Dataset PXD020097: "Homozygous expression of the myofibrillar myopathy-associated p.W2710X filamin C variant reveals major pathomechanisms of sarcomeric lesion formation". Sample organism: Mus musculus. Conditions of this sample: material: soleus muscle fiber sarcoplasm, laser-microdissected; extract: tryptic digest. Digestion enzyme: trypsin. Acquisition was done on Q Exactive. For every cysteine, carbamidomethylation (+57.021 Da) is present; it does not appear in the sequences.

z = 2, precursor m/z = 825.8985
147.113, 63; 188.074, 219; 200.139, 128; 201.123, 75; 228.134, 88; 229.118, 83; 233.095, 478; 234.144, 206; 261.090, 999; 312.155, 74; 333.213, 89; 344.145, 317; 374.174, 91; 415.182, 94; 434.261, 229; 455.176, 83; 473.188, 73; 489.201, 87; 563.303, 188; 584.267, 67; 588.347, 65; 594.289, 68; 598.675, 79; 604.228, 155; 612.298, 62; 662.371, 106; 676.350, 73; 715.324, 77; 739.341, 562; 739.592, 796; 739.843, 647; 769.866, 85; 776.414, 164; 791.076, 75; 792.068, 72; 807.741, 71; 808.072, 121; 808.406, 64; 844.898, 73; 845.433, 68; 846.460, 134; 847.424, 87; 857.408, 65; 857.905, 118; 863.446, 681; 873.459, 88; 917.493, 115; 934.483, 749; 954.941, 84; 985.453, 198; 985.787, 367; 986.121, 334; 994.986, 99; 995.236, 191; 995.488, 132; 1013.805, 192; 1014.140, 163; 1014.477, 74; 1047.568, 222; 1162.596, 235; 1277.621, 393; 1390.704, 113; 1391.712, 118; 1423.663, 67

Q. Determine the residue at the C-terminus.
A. Lysine [K].

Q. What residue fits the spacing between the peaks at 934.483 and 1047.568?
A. Gap 113.085: leucine or isoleucine (L/I), residue mass 113.084.

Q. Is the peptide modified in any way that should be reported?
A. Negative.

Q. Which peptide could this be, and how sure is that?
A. MEIDDLASNVETVSK, secure, 99%

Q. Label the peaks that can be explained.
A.
147.113	y1 +K
234.144	y2 +S
333.213	y3 +V
434.261	y4 +T
563.303	y5 +E
662.371	y6 +V
776.414	y7 +N
863.446	y8 +S
934.483	y9 +A
1047.568	y10 +L
1162.596	y11 +D
1277.621	y12 +D
1390.704	y13 +I
261.090	b2 +ME
374.174	b3 +I
489.201	b4 +D
604.228	b5 +D
845.433	y8-H2O
233.095	a2
201.123	TV internal
229.118	ID internal
344.145	IDD internal
415.182	DDLA internal
473.188	EIDD internal
1391.712	y13 13C

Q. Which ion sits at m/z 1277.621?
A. The identity of the m/z 1277.621 peak is y12: the last 12 residues (DDLASNVETVSK), charge 1+.

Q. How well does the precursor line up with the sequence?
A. The computed m/z is 825.8982; the error is therefore +0.4 ppm.

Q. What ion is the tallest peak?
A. m/z 261.090 is labelled b2, which refers to the first 2 residues (ME), charge 1+.